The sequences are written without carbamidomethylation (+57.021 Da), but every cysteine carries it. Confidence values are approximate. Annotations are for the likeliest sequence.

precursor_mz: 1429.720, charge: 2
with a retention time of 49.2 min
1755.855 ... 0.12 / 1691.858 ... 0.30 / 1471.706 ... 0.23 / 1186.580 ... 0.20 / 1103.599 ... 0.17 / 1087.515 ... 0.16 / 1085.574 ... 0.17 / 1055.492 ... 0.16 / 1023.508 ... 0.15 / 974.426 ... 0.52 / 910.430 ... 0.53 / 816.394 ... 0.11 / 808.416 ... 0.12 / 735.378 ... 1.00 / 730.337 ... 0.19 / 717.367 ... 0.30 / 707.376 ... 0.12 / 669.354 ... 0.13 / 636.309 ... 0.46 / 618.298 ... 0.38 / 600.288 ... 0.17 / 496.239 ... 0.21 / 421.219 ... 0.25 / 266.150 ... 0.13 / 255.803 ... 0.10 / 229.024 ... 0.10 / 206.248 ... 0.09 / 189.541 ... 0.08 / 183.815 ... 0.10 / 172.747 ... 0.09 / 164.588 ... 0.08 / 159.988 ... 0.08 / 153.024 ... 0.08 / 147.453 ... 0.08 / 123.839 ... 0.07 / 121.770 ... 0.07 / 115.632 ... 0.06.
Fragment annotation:
y4+ 496.24
y6+ +SF 730.34
y8+ +PM(ox) 974.43
y9+ +L 1087.52
y10+ +V 1186.58
y16+ 1755.86
b3+ +(ac)-QLH 421.22
b5+ +SQ 636.31
b6+ +V 735.38
y8-CH4SO+ 910.43
y9-CH4SO+ 1023.51
y16-CH4SO+ 1691.86
b2-H2O+ 266.15
b5-H2O+ 618.30
b6-H2O+ 717.37
b10-H2O+ 1085.57
Possible peptides:
1. (ac)-QLHSQVPATVPANSSIVLPM(ox)SFYADK, less likely
Measured neutral mass: 2857.425 Da

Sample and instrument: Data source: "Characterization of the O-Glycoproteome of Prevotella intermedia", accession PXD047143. Sample from Prevotella intermedia ATCC 25611 = DSM 20706. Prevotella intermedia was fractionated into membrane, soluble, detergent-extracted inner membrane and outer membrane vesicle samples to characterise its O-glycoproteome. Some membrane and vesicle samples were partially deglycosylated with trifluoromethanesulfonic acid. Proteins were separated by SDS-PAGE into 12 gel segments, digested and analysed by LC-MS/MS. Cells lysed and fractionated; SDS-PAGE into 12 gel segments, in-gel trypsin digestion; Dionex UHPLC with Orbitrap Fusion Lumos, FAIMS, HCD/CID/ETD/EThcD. Conditions of this sample: strain: ATCC 25611. Cleavage enzyme: trypsin. Recorded on Orbitrap Fusion Lumos.